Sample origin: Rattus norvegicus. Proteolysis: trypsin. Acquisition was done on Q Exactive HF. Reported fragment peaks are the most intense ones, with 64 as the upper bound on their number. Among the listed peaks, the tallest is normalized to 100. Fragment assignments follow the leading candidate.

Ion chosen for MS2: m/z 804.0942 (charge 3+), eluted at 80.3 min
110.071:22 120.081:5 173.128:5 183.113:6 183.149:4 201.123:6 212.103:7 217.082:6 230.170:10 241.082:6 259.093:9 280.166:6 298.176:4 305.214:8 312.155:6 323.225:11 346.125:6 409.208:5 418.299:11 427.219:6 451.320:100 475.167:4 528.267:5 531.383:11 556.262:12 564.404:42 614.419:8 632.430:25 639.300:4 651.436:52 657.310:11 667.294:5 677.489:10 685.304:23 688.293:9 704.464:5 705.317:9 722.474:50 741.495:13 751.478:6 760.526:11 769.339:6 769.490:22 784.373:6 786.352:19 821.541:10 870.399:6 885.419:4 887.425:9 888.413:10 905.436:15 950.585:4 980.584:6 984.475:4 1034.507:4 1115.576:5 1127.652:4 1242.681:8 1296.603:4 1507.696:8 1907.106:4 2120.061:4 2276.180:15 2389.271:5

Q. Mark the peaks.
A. {"120.081": "Imm-F", "173.128": "a2", "183.113": "b2-18", "201.123": "b2", "217.082": "internal-SE", "241.082": "internal-EE-18", "259.093": "internal-EE", "280.166": "internal-VTP-18", "298.176": "internal-VTP", "305.214": "intact tag", "312.155": "b3-18", "346.125": "internal-SEE", "427.219": "internal-PLSE", "451.320": "y1", "475.167": "internal-SEEE", "556.262": "internal-PLSEE", "564.404": "y2", "651.436": "y3", "685.304": "internal-PLSEEE", "688.293": "b6-17", "704.464": "y4-18", "705.317": "b6", "722.474": "y4", "821.541": "y5", "887.425": "b8-18", "888.413": "b8-17", "905.436": "b8", "950.585": "y6", "984.475": "b9-18", "1115.576": "b10"}

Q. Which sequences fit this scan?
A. VTEFNNVTPLSEEEVASIK(+304.21), firm, 99%

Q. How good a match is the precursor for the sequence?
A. The calculated value is m/z 804.0939, and the resulting error is +0.3 ppm.

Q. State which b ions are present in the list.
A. b2, b6, b8 and b10.

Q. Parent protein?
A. Microtubule-associated protein 4 (Map4, Q5M7W5), residues 499 to 517.

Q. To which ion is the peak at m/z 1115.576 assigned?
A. The peak at m/z 1115.576 is assigned to b10, which represents the first 10 residues (VTEFNNVTPL), charge 1+.